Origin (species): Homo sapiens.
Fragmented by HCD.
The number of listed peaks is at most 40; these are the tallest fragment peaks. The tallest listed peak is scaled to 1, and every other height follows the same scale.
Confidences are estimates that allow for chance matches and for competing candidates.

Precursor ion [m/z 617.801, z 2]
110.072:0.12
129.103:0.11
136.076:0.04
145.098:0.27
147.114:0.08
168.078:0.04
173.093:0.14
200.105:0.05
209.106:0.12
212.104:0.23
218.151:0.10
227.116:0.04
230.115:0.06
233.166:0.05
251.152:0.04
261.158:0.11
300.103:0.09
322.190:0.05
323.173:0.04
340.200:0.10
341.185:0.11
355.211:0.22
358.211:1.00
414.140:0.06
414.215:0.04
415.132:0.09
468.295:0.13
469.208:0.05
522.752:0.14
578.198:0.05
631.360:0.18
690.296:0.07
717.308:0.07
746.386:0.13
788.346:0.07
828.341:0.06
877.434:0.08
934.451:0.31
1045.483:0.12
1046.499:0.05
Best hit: TAQGMDYLHAK
How sure: very high, 99%
Chemical formula: C53H83N15O17S
Monoisotopic mass: 1233.5812 Da
Explained intensity: 50%
Order not shown by the fragments: T1-A2
Fragment annotation:
110.072:0.12 (Imm-H)
129.103:0.11 (y1-H2O+)
136.076:0.04 (Imm-Y)
145.098:0.27 (a2+)
147.114:0.08 (y1+)
168.078:0.04 (?)
173.093:0.14 (b2+)
200.105:0.05 (internal AQ)
209.106:0.12 (internal HA)
212.104:0.23 (?)
218.151:0.10 (y2+)
227.116:0.04 (?)
230.115:0.06 (?)
233.166:0.05 (?)
251.152:0.04 (internal LH)
261.158:0.11 (?)
300.103:0.09 (?)
322.190:0.05 (internal LHA)
323.173:0.04 (?)
340.200:0.10 (?)
341.185:0.11 (?)
355.211:0.22 (y3+)
358.211:1.00 (?)
414.140:0.06 (?)
414.215:0.04 (internal YLH)
415.132:0.09 (?)
468.295:0.13 (y4+)
469.208:0.05 (?)
522.752:0.14 (y9-H2O++)
578.198:0.05 (?)
631.360:0.18 (y5+)
690.296:0.07 (?)
717.308:0.07 (?)
746.386:0.13 (y6+)
788.346:0.07 (?)
828.341:0.06 (?)
877.434:0.08 (y7+)
934.451:0.31 (y8+)
1045.483:0.12 (y9-NH3+)
1046.499:0.05 (?)